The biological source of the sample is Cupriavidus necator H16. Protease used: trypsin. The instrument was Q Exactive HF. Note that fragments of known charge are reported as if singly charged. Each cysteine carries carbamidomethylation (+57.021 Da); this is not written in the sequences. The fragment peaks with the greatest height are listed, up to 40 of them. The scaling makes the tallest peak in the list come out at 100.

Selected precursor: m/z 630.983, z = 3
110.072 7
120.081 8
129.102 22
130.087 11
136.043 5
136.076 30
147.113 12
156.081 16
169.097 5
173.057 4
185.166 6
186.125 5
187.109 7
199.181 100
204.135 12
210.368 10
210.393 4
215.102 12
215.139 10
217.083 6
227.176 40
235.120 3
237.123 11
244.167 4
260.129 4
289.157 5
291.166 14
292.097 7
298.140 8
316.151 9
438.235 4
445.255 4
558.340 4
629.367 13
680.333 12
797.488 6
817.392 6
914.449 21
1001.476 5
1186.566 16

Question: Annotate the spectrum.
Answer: 147.113 (y1) | 204.135 (y2) | 291.166 (y3) | 438.235 (y4) | 680.333 (y8) | 817.392 (y9) | 914.449 (y10) | 1001.476 (y11) | 1186.566 (y14) | 227.176 (b2) | 129.102 (y1-H2O) | 130.087 (y1-NH3) | 186.125 (y2-H2O) | 187.109 (y2-NH3) | 199.181 (a2) | 215.102 (int VD) | 217.083 (int DT) | 235.120 (int PH) | 298.140 (int VDT-H2O) | 316.151 (int VDT) | 110.072 (immonium H) | 120.081 (immonium F) | 136.076 (immonium Y)

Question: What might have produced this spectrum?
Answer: IIVDTYGGASPHGGGAFSGK [99%]

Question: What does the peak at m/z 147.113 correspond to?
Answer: The peak at m/z 147.113 comes from y1, that is, the last residue (K), charge 1+.

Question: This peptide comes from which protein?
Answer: S-adenosylmethionine synthase (metK, Q0KF39), residues 249 to 268.

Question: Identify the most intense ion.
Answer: mz=199.181; ion=a2; description=the first 2 residues (II), charge 1+, minus CO

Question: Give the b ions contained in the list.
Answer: b2.